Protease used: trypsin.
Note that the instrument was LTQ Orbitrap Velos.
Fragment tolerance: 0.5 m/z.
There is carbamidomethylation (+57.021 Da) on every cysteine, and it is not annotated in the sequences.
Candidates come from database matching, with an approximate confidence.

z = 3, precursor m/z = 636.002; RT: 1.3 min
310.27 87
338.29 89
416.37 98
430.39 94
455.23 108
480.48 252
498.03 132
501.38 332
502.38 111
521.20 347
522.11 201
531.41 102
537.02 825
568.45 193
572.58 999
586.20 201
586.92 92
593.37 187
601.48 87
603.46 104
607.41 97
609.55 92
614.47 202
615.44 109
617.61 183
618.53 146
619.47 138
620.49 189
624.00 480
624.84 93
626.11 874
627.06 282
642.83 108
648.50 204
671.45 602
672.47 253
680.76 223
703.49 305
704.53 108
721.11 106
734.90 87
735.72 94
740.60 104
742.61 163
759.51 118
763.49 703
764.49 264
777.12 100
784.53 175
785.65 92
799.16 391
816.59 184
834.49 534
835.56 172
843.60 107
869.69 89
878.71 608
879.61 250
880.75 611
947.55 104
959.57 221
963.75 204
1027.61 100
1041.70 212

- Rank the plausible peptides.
  RFDGVLAAELADPQLYK
Match confidence: 0.99
Next best: -

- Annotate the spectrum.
  310.27 (y2); 480.48 (b9(2+)); 537.02 (b10(2+)); 572.58 (b11(2+)); 648.50 (y5); 671.45 (b6-17); 672.47 (b6-17 isotope); 742.61 (b14(2+)); 759.51 (b7); 763.49 (y6); 764.49 (y6 isotope); 799.16 (b15(2+)); 834.49 (y7); 835.56 (y7 isotope); 880.75 (b16(2+)); 947.55 (y8); 959.57 (b9)